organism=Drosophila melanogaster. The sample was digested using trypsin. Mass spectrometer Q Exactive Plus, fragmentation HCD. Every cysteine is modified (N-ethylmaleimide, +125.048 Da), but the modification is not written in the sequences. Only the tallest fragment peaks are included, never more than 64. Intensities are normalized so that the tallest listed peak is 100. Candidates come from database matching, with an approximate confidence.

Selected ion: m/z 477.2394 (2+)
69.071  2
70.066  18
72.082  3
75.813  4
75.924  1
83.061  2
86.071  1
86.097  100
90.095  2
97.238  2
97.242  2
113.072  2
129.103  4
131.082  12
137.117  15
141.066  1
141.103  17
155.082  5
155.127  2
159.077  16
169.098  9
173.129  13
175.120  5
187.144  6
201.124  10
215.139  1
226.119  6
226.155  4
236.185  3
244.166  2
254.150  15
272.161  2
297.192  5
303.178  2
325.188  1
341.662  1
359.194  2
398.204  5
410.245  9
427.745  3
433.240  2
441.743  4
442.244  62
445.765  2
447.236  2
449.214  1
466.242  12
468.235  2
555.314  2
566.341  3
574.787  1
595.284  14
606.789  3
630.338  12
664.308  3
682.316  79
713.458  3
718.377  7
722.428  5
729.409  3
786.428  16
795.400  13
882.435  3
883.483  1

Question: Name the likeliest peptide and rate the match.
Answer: {"ASISEYQR": "99%"}

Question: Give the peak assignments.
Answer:
86.097,Imm-L/I
131.082,a2
141.066,b2-H2O
159.077,b2
173.129,internal SI-CO
175.120,y1
201.124,internal SI
244.166,a3
254.150,b3-H2O
272.161,b3
303.178,y2
341.662,y5++
359.194,b4
398.204,y6++
449.214,y3-NH3
466.242,y3
468.235,precursor-H2O++
595.284,y4
664.308,y5-H2O
682.316,y5
795.400,y6
882.435,y7

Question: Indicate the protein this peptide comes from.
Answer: Protein misato (mst, O01939), residues 132 to 139.

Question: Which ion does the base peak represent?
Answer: Peak m/z 86.097 -> Imm-L/I: the immonium ion of leucine or isoleucine.